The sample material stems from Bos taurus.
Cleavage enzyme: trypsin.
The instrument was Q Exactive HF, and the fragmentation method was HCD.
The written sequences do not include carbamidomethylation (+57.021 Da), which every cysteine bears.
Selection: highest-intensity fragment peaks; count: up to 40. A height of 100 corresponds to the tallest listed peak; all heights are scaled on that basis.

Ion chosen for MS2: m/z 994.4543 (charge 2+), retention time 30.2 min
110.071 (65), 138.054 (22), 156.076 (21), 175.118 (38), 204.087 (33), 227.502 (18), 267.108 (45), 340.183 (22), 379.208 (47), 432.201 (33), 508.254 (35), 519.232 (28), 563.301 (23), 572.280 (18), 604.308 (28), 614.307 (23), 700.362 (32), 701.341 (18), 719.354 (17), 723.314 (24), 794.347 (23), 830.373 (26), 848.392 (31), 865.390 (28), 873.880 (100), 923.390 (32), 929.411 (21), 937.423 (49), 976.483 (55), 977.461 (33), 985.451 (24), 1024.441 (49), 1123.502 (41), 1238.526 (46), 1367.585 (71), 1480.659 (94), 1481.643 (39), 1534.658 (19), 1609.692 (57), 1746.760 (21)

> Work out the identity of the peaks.
m/z 110.071: imm H
m/z 175.118: y1+
m/z 267.108: internal HE
m/z 379.208: b3+
m/z 508.254: b4+
m/z 604.308: b5-NH3+
m/z 723.314: y6+
m/z 794.347: y7+
m/z 848.392: b7-NH3+
m/z 865.390: b7+
m/z 873.880: y15++
m/z 923.390: y8+
m/z 929.411: y16-NH3++
m/z 985.451: precursor-H2O++
m/z 1024.441: y9+
m/z 1123.502: y10+
m/z 1238.526: y11+
m/z 1367.585: y12+
m/z 1480.659: y13+
m/z 1609.692: y14+
m/z 1746.760: y15+

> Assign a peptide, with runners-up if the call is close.
LQHELEDVTEASESMNR
Conf.: 0.99

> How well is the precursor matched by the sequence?
The mass error is -0.6 ppm, as the calculated m/z is 994.4549.